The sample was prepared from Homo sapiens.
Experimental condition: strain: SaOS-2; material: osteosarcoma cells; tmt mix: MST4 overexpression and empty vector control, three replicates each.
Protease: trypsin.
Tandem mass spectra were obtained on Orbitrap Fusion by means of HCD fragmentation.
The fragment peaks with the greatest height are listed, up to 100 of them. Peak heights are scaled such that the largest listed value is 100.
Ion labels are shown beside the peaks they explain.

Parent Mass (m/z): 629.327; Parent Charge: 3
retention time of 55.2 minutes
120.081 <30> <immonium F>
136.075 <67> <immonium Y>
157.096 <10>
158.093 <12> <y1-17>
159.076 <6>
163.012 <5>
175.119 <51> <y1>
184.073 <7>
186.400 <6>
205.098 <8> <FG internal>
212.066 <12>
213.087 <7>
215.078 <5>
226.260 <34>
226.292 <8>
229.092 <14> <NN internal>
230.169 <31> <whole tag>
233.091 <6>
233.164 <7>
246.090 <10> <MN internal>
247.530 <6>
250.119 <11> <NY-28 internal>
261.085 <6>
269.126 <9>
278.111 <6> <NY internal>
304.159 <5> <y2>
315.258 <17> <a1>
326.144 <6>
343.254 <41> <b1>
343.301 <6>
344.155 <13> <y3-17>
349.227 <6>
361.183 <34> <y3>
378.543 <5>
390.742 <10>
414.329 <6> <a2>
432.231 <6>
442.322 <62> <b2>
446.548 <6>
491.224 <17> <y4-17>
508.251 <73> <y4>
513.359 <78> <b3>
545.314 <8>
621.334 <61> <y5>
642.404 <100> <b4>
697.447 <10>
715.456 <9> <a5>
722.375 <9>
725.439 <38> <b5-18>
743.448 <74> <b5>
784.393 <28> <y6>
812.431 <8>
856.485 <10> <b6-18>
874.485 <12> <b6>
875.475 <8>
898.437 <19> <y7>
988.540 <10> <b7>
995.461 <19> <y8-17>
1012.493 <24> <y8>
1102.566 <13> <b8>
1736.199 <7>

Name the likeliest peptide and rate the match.
* (+229.16)-IVAETMNNYLFGER (confidence 99%)